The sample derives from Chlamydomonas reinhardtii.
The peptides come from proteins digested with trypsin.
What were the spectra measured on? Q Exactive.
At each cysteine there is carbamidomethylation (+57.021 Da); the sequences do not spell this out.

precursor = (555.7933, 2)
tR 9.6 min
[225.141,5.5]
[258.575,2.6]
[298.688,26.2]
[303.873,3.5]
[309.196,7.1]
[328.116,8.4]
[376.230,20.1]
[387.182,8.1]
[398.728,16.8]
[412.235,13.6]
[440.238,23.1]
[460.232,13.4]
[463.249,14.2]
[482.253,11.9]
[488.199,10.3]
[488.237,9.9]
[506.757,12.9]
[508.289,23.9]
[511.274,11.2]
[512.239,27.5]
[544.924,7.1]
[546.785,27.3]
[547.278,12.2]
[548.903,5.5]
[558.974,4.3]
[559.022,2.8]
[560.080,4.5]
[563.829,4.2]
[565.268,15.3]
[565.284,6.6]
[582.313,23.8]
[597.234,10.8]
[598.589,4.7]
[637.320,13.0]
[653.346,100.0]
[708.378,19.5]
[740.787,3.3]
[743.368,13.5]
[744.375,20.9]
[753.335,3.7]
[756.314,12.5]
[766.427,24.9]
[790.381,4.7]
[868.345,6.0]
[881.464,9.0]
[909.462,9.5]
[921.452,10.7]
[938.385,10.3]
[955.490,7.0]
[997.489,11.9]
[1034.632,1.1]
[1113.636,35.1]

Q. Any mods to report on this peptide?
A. No, nothing to report.

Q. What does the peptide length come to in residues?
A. Number of residues: 10.

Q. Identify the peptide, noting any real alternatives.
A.
1) QTDLAAAHQR, 0.90

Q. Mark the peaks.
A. 328.116 -> b3-NH3, 440.238 -> y3, 511.274 -> y4, 512.239 -> b5-NH3, 546.785 -> p-H2O 2+, 547.278 -> p-NH3 2+, 565.284 -> y5-NH3, 582.313 -> y5, 653.346 -> y6, 766.427 -> y7, 790.381 -> b8-H2O, 881.464 -> y8

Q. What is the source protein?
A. Uncharacterized protein (CHLRE_10g434200v5, A8IAV8), residues 113 to 122.

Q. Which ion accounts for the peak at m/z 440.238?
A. That peak, m/z 440.238, is y3: the last 3 residues (HQR), charge 1+.

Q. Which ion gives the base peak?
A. The peak at m/z 653.346 is assigned to y6, which represents the last 6 residues (AAAHQR), charge 1+.

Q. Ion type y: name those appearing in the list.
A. y3, y4, y5, y6, y7 and y8.